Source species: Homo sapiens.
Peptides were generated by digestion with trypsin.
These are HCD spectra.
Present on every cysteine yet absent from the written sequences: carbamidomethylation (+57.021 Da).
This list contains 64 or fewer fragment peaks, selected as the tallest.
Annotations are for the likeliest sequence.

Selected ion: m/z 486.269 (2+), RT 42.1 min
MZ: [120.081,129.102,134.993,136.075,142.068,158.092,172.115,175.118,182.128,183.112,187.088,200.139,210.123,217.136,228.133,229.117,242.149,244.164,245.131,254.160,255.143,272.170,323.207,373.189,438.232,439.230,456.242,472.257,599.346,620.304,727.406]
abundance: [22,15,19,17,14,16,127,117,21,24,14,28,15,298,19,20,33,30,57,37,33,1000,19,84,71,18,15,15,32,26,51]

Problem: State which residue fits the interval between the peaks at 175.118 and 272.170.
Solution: Difference 97.052, in line with proline (P) (residue mass 97.053).

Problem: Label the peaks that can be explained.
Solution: 175.118 y1, 272.170 y2, 599.346 y5, 727.406 y6, 245.131 b2, 373.189 b3, 472.257 b4, 158.092 y1-NH3, 254.160 y2-H2O, 255.143 y2-NH3, 217.136 a2, 200.139 internal QV-CO, 228.133 internal QV, 229.117 internal LD, 242.149 internal IQ, 456.242 internal QVLD

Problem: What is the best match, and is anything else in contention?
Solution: {"MIQVLDPR": "98%"}

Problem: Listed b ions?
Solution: b2, b3 and b4.

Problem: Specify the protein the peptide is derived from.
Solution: Protein phosphatase 1 regulatory subunit 3C (PPP1R3C, Q9UQK1), residues 6 to 13.

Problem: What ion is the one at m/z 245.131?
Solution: m/z 245.131 = b2; the first 2 residues (MI), charge 1+.

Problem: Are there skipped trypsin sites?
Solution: Zero.